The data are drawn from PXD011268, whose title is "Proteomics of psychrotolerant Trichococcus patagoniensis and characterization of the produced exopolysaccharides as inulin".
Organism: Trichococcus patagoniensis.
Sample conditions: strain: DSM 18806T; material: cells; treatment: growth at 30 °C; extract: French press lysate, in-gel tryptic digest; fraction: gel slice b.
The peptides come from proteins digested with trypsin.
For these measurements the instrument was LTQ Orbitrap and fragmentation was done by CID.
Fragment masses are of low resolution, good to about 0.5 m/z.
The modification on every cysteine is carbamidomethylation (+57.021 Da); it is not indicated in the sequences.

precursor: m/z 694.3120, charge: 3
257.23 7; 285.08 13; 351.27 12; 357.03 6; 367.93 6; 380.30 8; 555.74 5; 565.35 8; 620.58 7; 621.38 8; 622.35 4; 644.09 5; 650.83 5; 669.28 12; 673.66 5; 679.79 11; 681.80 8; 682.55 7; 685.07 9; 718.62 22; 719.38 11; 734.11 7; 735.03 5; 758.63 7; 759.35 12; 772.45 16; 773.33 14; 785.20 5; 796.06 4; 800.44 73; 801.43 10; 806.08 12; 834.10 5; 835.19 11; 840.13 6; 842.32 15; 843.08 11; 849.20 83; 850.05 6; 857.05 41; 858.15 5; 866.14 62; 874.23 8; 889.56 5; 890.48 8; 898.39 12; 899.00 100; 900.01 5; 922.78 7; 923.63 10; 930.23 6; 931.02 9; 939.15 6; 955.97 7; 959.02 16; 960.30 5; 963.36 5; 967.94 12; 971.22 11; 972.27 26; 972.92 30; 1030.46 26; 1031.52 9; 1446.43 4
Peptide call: HFLNTVCTHMCDVDFGK
Probability correct: 99%
Theoretical neutral mass: 2079.8965 Da; Explained intensity: 41%; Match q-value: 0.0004; Source protein: ATPase subunit of ABC transporter with duplicated ATPase domains (C8U37_1239, A0A2T5IBQ4); Protein positions: 213-229; Measured neutral mass: 2079.914 Da; Stretches of unproven order: T5-V6, C7-H9, C11-D12, V13-D14, F15-G16
Annotation: y3 = 351.27, y5 = 565.35, y7 = 840.13, y8 = 971.22, y11++ = 685.07, y13++ = 785.20, y14++ = 842.32, y15++ = 899.00, y16++ = 972.92, b2 = 285.08, b9++ = 555.74, b10++ = 621.38, b12++ = 758.63, b14++ = 866.14, b16++ = 967.94, y16-H2O++ = 963.36, b3-H2O = 380.30, b14-H2O++ = 857.05, b16-H2O++ = 959.02